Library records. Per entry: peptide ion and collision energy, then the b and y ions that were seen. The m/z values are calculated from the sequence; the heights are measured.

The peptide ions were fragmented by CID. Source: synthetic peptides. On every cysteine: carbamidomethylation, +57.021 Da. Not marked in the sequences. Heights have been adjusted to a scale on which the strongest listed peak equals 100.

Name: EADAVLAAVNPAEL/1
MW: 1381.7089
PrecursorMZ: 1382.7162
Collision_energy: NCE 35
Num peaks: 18
429.234 4 y4
486.219 2 b5
543.277 5 y5
599.304 4 b6
642.346 4 y6
670.341 16 b7
713.383 14 y7
741.378 46 b8
784.420 11 y8
840.446 100 b9
897.504 14 y9
954.489 66 b10
996.572 3 y10
1051.542 7 b11
1067.609 4 y11
1122.579 11 b12
1251.622 88 b13
1253.674 2 y13

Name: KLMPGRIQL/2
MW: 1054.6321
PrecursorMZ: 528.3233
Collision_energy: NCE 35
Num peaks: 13
242.186 7 b2
342.214 7 y6^2
373.227 20 b3
398.747 1 b7^2
407.734 7 y7^2
462.776 9 b8^2
464.276 1 y8^2
470.280 2 b4
586.367 3 y5
683.402 100 b6
796.486 2 b7
814.460 55 y7
927.544 30 y8

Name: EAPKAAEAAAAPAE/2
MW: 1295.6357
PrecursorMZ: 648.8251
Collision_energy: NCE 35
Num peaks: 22
219.098 3 y2
298.140 2 b3
316.150 73 y3
387.187 21 y4
455.735 3 b10^2
458.225 8 y5
491.254 6 b11^2
497.272 2 b5
529.262 6 y6
539.780 6 b12^2
548.785 18 y12^2
568.309 4 b6
575.299 57 b13^2
584.304 6 y13^2
600.299 6 y7
697.352 3 b7
729.341 2 y8
768.389 3 b8
839.426 11 b9
910.463 21 b10
981.500 100 b11
1149.590 1 b13

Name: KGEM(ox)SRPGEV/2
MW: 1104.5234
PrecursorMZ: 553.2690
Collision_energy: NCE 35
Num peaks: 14
186.124 2 b2
315.166 8 b3
353.171 1 b6^2
401.203 34 y4
430.208 6 b8^2
460.711 2 y8^2
462.202 2 b4
494.729 53 b9^2
557.304 1 y5
644.336 16 y6
705.335 27 b6
791.372 25 y7
920.414 15 y8
977.436 100 y9

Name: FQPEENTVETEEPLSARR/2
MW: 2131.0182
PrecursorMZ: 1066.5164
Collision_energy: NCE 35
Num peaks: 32
373.187 1 b3
489.289 2 y4
502.230 1 b4
529.783 3 y9^2
594.304 2 y10^2
602.373 1 y5
631.272 2 b5
643.839 3 y11^2
694.362 5 y12^2
699.426 44 y6
745.315 2 b6
751.384 45 y13^2
815.905 24 y14^2
828.469 24 y7
846.363 3 b7
880.427 2 y15^2
928.953 100 y16^2
945.431 5 b8
957.511 5 y8
979.461 2 b17^2
992.982 4 y17^2
1058.559 25 y9
1074.474 2 b9
1175.521 1 b10
1187.601 7 y10
1286.670 8 y11
1304.564 5 b11
1387.718 3 y12
1433.607 6 b12
1501.760 3 y13
1856.898 4 y16
1957.914 8 b17

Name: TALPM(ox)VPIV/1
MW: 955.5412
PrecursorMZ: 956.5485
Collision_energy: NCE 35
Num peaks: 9
328.223 3 y3
427.292 8 y4
530.264 6 b5
574.327 1 y5
629.333 100 b6
671.380 90 y6
726.385 10 b7
784.464 19 y7
839.470 38 b8

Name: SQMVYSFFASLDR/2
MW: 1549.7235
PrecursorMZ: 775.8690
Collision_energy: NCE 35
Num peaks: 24
290.146 4 y2
347.138 20 b3
403.230 7 y3
428.222 4 y7^2
446.207 22 b4
490.262 34 y4
561.299 25 y5
602.803 10 y10^2
609.270 16 b5
668.324 7 y11^2
696.302 8 b6
708.367 33 y6
732.353 2 y12^2
843.371 8 b7
855.436 26 y7
942.468 60 y8
990.439 8 b8
1061.476 17 b9
1105.531 100 y9
1148.508 5 b10
1204.600 25 y10
1261.592 19 b11
1335.640 33 y11
1376.619 5 b12

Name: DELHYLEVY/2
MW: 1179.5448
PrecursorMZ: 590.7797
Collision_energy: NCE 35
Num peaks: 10
182.081 21 y1
281.150 16 y2
410.192 3 y3
450.709 2 b7^2
500.243 42 b8^2
771.367 10 b6
823.398 1 y6
900.410 37 b7
936.483 2 y7
999.478 100 b8

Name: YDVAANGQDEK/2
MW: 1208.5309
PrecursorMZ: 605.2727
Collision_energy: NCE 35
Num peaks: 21
276.155 7 y2
279.098 37 b2
345.656 1 y6^2
378.166 39 b3
391.182 15 y3
449.203 24 b4
466.228 20 y9^2
519.241 13 y4
520.240 38 b5
523.741 4 y10^2
576.262 43 y5
634.283 9 b6
690.305 70 y6
691.305 23 b7
761.342 86 y7
819.363 7 b8
832.380 100 y8
931.448 46 y9
934.390 14 b9
1046.475 8 y10
1063.433 8 b10

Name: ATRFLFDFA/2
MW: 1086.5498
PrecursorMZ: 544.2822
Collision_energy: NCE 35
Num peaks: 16
237.123 12 y2
329.193 5 b3
352.150 7 y3
426.224 10 b7^2
458.240 2 y7^2
476.262 6 b4
499.219 22 y4
499.758 100 b8^2
508.764 11 y8^2
589.346 29 b5
612.303 3 y5
736.414 24 b6
759.371 6 y6
851.441 44 b7
915.472 2 y7
998.509 2 b8

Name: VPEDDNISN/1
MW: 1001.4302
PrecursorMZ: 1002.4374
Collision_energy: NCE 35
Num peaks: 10
326.171 1 b3
441.198 8 b4
556.225 19 b5
562.247 2 y5
670.268 25 b6
677.274 4 y6
783.352 100 b7
806.316 2 y7
870.384 24 b8
903.369 28 y8

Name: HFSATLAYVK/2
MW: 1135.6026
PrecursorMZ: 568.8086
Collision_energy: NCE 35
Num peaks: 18
246.181 5 y2
285.135 58 b2
364.690 4 b7^2
372.167 3 b3
409.245 4 y3
443.204 2 b4
446.222 3 b8^2
480.282 3 y4
544.251 2 b5
593.366 2 y5
657.336 3 b6
694.413 5 y6
728.373 14 b7
765.451 11 y7
852.483 100 y8
891.436 15 b8
990.504 12 b9
999.551 37 y9

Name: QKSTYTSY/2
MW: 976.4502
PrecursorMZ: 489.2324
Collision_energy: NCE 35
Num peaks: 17
182.081 75 y1
223.124 11 b4^2
257.161 2 b2
269.113 100 y2
344.193 3 b3
355.179 1 b6^2
370.161 45 y3
398.695 26 b7^2
425.203 3 y7^2
445.241 7 b4
533.224 22 y4
608.304 16 b5
634.272 3 y5
709.352 40 b6
721.304 23 y6
796.384 51 b7
849.399 4 y7

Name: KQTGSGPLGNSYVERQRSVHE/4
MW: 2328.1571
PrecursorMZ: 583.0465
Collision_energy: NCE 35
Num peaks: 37
285.119 1 y2
304.498 3 y7^3
328.672 4 b7^2
385.214 1 b8^2
413.725 1 b9^2
456.244 4 y7^2
463.901 3 y11^3
470.746 1 b10^2
502.262 8 b5
514.262 1 b11^2
520.765 16 y8^2
525.602 4 b15^3
559.283 22 b6
568.288 3 b16^3
570.299 11 y9^2
590.968 12 y15^3
609.975 11 y16^3
627.321 4 y5
638.985 1 y17^3
649.333 1 b18^3
651.831 14 y10^2
657.993 8 y18^3
682.356 5 b19^3
691.675 29 y19^3
695.347 19 y11^2
709.849 1 b14^2
734.361 23 y20^3
752.369 33 y12^2
769.420 4 b8
780.879 100 y13^2
826.442 3 b9
837.421 25 y14^2
885.948 10 y15^2
914.458 4 y16^2
957.974 3 y17^2
986.485 5 y18^2
1027.517 1 b11